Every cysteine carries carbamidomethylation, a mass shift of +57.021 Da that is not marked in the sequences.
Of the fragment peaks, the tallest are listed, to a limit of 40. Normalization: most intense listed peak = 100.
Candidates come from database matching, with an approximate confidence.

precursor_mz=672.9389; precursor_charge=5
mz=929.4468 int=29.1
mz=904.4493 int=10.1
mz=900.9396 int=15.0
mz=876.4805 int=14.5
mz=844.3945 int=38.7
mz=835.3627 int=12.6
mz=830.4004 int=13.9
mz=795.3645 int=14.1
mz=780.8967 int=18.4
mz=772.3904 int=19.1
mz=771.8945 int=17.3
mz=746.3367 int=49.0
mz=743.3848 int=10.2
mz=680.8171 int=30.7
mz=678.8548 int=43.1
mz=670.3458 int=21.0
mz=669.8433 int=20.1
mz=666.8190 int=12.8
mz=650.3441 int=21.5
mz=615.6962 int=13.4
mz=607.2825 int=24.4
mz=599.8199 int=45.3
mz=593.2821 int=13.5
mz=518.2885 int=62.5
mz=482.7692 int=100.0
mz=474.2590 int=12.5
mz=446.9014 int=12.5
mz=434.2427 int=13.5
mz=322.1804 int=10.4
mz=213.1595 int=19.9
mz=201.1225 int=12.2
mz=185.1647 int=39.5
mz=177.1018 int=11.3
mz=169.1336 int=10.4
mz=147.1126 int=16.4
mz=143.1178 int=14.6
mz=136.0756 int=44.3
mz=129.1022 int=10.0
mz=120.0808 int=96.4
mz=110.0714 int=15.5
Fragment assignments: 434.2427 (y7++); 482.7692 (y8++ +P); 322.1804 (y8+++); 518.2885 (y9++ +A); 599.8199 (y10++ +Y); 650.3441 (y11++ +T); 678.8548 (y12++ +G); 780.8967 (y14++ +GF); 904.4493 (b7); 607.2825 (b10++ +DGH); 680.8171 (b11++ +F); 746.3367 (b12++ +M); 844.3945 (b14++ +PV); 900.9396 (b15++ +L); 929.4468 (b16++ +G); 474.2590 (y8-NH3++); 669.8433 (y12-H2O++); 670.3458 (y12-NH3++); 743.3848 (y13-H2O++); 771.8945 (y14-H2O++); 772.3904 (b6-NH3); 185.1647 (VL-CO internal); 213.1595 (VL internal); 110.0714 (immonium H); 120.0808 (immonium F); 136.0756 (immonium Y)
Hits:
1. YQRVELN(deam)DGHFMPVLGFGTYAPPEVPRNR (confidence 65%)
2. YQ(deam)RVELNDGHFMPVLGFGTYAPPEVPRNR (confidence 20%)
Protein: Aldo-keto reductase family 1 member C4 (AKR1C4, P17516) | Protein positions: 5-33

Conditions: The sample is from Homo sapiens. Sample conditions: method: Q Exactive, LC-MS/MS. Protease for the digest: trypsin. The experiment used HCD for fragmentation.